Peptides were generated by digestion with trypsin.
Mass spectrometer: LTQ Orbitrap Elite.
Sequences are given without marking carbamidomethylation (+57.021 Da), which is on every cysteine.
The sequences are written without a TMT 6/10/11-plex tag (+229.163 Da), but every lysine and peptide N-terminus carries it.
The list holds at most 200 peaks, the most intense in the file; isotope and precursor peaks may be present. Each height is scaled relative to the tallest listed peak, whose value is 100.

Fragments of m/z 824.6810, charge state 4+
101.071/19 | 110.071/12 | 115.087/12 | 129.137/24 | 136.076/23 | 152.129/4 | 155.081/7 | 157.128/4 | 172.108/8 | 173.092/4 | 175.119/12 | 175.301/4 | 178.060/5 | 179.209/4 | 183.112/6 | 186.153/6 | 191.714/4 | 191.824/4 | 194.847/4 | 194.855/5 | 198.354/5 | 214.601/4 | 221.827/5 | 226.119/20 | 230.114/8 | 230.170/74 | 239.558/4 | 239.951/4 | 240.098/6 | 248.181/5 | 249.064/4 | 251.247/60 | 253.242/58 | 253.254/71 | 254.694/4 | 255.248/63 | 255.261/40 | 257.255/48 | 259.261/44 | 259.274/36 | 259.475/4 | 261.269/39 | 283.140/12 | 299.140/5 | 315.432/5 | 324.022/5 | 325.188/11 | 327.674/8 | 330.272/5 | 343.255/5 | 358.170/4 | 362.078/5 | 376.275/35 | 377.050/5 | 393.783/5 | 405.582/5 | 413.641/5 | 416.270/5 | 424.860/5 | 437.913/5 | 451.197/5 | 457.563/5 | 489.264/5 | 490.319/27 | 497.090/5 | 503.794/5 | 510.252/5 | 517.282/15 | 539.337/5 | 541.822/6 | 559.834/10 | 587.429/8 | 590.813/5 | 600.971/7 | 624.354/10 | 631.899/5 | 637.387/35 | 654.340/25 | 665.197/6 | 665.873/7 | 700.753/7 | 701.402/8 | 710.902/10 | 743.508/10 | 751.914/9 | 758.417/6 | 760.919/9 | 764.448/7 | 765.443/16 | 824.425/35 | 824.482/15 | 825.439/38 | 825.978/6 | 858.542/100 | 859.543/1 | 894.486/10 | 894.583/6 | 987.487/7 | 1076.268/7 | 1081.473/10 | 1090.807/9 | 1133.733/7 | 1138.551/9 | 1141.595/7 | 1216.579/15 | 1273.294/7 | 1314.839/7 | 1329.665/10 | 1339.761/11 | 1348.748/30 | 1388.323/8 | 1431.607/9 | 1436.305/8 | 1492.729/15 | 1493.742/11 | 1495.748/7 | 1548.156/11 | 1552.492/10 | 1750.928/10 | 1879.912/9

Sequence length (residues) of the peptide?
The peptide has 23 residues.

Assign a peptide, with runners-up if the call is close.
KVGDPYETATQQGPQVDEEQFNK
Posterior probability: 99%

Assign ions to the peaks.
{"101.07": "immonium Q", "129.14": "tag reporter", "136.08": "immonium Y", "230.17": "cleaved tag", "283.14": "internal-QGP", "325.19": "internal-PQV", "358.17": "internal-TQQ", "376.28": "y1", "490.32": "y2", "559.83": "b6^2+", "587.43": "b1", "624.35": "b7^2+", "637.39": "y3", "665.87": "b8-H2O^2+", "743.51": "b3", "751.91": "b10-H2O^2+", "760.92": "b10^2+", "765.44": "y4", "858.54": "b4", "859.54": "b4 iso1", "894.49": "y5", "1138.55": "y7", "1348.75": "b8"}

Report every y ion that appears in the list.
y1, y2, y3, y4, y5 and y7.